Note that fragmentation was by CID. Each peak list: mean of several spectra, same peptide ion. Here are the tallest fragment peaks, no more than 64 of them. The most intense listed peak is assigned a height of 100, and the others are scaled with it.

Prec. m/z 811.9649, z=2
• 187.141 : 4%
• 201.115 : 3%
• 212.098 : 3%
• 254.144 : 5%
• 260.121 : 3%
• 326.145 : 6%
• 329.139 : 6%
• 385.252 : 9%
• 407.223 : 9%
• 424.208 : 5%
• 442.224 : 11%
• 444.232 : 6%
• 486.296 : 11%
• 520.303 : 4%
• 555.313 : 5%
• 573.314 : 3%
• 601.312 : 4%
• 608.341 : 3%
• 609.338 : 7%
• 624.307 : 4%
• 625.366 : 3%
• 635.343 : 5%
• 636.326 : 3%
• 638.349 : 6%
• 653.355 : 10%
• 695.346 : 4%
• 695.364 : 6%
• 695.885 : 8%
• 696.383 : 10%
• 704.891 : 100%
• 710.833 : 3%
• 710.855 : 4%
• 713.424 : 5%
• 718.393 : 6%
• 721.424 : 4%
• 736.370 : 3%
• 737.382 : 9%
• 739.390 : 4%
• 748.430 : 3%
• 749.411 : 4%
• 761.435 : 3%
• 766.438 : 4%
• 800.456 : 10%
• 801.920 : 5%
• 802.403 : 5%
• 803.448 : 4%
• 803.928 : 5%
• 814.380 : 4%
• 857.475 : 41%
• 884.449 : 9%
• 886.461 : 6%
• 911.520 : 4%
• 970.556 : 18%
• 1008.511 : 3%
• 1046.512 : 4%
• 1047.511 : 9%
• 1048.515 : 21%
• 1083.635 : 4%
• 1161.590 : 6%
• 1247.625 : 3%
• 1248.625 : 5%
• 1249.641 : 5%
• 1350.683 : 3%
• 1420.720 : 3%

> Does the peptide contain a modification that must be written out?
Nope.

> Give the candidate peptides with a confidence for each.
TLPNNLLGSNLTPLR
P(correct): 0.99
Other contenders: none in contention

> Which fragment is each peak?
385.252 y3 | 486.296 y4 | 713.424 y6 | 800.456 y7 | 857.475 y8 | 970.556 y9 | 1083.635 y10 | 704.891 y13^2 | 761.435 y14^2 | 653.355 b6 | 766.438 b7 | 695.885 y13-H2O^2 | 635.343 b6-H2O | 636.326 b6-NH3 | 748.430 b7-H2O | 749.411 b7-NH3 | 187.141 a2 | 625.366 a6 | 803.448 precursor-NH3^2 | 212.098 int PN | 326.145 int PNN | 609.338 int PNNLLG | 696.383 y13-H2O^2 M+1

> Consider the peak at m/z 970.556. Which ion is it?
For m/z 970.556, the assignment is y9: the last 9 residues (LGSNLTPLR), charge 1+.